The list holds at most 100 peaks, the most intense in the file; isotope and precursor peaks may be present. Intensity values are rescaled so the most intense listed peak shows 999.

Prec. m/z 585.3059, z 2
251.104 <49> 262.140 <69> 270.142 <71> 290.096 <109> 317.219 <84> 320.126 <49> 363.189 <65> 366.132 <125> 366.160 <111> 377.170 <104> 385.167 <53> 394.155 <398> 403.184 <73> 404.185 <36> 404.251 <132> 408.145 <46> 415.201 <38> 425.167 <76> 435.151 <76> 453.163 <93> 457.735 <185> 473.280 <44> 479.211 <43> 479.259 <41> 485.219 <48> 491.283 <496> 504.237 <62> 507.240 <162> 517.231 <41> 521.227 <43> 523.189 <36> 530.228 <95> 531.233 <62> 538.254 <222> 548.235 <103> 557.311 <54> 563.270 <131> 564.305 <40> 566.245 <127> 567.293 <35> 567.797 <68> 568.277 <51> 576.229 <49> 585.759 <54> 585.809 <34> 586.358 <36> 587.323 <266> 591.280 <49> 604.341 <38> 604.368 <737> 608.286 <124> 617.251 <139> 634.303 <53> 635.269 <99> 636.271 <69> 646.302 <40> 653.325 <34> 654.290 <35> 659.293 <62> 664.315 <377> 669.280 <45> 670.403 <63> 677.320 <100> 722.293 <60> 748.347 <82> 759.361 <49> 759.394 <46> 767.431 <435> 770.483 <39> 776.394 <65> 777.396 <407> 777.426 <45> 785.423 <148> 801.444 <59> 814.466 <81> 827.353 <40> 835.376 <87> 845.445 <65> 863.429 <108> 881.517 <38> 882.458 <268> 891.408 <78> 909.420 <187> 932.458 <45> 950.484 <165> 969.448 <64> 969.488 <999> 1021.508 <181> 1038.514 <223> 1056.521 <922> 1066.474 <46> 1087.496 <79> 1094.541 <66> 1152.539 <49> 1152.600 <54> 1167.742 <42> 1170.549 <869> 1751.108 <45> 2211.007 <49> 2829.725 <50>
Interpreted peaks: 317.219 is y3, 404.251 is y4, 491.283 is y5, 604.368 is y6, 767.431 is y7, 882.458 is y8, 969.488 is y9, 1056.521 is y10, 403.184 is b4, 566.245 is b5, 1038.514 is y10-18, 270.142 is b3-18, 548.235 is b5-18, 748.347 is b7-18, 538.254 is a5, 366.132 is SDY internal, 453.163 is SSDY internal, 479.211 is SDYL internal, 404.185 is b4 iso1
Putative peptide: LSSDYLSSLGK (high)
Modified residues: none | Elemental formula: C51H84N12O19 | Mass error: -0.3 ppm | Bond coverage: 8 of 10 | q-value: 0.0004 | Neutral mass: 1168.597 Da

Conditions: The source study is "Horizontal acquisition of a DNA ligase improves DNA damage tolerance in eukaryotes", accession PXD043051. Species: Adineta vaga. Proteins were cut into peptides with trypsin. MS used: timsTOF Pro.